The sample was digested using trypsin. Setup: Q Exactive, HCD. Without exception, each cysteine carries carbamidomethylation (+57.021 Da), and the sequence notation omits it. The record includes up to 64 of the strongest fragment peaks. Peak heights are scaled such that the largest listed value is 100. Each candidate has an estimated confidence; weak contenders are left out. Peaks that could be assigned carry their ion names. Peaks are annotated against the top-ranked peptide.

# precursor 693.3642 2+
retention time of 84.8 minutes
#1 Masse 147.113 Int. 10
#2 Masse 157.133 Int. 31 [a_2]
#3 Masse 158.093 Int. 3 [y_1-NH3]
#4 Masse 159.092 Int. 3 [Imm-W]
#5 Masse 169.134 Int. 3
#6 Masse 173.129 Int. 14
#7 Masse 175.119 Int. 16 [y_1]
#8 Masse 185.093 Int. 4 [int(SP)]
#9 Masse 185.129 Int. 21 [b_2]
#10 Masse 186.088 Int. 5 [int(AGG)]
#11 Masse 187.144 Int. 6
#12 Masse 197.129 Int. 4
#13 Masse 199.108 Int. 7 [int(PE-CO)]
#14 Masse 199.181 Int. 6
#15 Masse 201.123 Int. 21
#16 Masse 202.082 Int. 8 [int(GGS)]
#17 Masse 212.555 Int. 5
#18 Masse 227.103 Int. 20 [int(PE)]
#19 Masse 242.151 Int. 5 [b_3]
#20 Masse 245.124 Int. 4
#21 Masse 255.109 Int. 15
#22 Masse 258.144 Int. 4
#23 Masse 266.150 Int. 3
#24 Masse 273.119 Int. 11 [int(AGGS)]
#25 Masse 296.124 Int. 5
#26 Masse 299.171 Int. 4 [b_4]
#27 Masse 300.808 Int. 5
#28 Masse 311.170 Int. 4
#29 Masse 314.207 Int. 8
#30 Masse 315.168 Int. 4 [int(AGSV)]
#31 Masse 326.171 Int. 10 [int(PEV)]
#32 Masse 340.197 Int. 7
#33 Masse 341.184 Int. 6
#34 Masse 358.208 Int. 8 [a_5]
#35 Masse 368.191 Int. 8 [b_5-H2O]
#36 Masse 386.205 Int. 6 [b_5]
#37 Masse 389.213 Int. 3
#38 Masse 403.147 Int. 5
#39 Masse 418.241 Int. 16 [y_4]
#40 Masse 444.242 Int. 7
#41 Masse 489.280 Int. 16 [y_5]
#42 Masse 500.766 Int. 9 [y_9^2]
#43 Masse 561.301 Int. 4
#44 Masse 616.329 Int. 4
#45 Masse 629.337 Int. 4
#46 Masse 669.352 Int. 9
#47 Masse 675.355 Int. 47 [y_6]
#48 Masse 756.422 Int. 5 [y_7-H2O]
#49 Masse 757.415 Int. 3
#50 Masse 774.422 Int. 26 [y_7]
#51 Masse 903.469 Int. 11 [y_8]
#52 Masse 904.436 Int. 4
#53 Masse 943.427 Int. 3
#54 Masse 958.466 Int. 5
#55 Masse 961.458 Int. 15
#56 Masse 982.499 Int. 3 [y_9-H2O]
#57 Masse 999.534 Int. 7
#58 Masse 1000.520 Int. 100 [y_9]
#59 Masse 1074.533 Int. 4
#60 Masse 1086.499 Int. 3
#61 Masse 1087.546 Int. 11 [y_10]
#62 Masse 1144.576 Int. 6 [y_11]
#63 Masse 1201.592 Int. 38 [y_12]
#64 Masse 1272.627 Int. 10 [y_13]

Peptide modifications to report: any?
No modification to report.

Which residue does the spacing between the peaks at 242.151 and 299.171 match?
Gap 57.020: glycine (G), residue mass 57.021.

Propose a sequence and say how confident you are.
1) LAGGSPEVWAGSVR | 99%

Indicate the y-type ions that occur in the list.
y1, y4, y5, y6, y7, y8, y9, y10, y11, y12 and y13.